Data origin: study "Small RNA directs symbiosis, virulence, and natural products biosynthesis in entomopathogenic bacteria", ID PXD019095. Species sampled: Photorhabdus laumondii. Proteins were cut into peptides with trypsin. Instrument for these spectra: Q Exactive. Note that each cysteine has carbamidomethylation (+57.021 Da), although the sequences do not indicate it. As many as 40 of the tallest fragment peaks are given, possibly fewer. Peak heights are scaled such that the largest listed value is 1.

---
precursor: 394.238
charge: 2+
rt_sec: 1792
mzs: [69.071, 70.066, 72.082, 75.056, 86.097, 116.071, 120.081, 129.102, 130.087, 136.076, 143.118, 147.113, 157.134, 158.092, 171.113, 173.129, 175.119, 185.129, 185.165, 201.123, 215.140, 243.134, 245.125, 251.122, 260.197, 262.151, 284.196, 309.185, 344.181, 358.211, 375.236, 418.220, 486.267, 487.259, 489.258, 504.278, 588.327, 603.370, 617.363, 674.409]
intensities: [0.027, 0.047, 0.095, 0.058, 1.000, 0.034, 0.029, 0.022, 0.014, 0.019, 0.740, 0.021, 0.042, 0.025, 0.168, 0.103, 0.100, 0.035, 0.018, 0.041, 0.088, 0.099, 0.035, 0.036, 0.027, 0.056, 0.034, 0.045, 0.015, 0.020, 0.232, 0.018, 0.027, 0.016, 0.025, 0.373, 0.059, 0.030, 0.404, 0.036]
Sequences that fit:
#1 GIIELSR - 80%
#2 LGIEISR - 10%
More than one sequence is compatible with the scan.
Measured neutral mass: 786.461 Da
Fragment ions (best match): 86.097 is L/I immonium, 143.118 is a2, 158.092 is y1-NH3, 171.113 is b2, 173.129 is internal LS-CO, 175.119 is y1, 201.123 is internal LS, 215.140 is internal IE-CO, 243.134 is internal IE, 245.125 is y2-NH3, 262.151 is y2, 284.196 is b3, 309.185 is y5²⁺, 358.211 is y3-NH3, 375.236 is y3, 486.267 is y4-H2O, 504.278 is y4, 617.363 is y5